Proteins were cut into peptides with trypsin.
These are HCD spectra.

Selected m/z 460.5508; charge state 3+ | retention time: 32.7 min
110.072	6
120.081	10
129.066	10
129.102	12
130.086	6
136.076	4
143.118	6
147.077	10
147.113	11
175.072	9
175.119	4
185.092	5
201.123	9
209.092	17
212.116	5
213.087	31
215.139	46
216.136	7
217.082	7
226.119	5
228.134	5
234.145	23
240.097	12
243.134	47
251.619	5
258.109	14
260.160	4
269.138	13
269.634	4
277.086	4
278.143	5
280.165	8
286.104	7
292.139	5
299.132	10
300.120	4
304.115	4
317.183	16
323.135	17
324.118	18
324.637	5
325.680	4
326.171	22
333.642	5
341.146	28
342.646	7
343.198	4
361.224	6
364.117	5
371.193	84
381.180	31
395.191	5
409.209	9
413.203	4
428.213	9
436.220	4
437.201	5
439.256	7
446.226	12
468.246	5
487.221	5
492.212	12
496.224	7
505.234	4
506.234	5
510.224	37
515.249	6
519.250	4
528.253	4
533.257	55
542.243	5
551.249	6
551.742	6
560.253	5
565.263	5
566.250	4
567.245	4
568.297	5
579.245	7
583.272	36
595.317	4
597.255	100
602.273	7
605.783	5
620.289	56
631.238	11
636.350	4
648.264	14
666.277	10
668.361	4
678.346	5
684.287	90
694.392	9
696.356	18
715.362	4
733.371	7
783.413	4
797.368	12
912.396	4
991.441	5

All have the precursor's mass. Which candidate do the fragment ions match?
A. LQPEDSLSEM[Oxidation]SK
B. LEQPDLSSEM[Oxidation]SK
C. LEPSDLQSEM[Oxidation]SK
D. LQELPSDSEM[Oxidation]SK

B

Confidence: firm
Peak annotations: y1-H2O 129.102 | y1-NH3 130.086 | int. SS-CO 147.077 | y1 147.113 | int. SS 175.072 | int. PD-CO 185.092 | int. LS 201.123 | int. PD 213.087 | a2 215.139 | y2-H2O 216.136 | int. SE 217.082 | int. QP 226.119 | y2 234.145 | int. EQ-H2O 240.097 | b2 243.134 | int. EQ 258.109 | int. EM[Oxidation] 277.086 | int. SSE-H2O 286.104 | y5^2 299.132 | int. SSE 304.115 | y3-CH4SO 317.183 | int. PDL 326.171 | y6-H2O^2 333.642 | int. QPD 341.146 | y6^2 342.646 | a3 343.198 | int. SEM[Oxidation] 364.117 | b3 371.193 | y3 381.180 | int. PDLS 413.203 | y4-CH4SO 446.226 | b4 468.246 | y4-H2O 492.212 | y9-H2O^2 496.224 | y9^2 505.234 | y4 510.224 | y5-CH4SO 533.257 | y10-H2O^2 560.253 | b5-H2O 565.263 | b5-NH3 566.250 | y5-H2O 579.245 | b5 583.272 | y5 597.255 | y6-CH4SO 620.289 | y6-H2O 666.277 | a6 668.361 | b6-H2O 678.346 | y6 684.287 | b6 696.356 | y7-CH4SO 733.371 | y7 797.368 | y8 912.396 | y9-H2O 991.441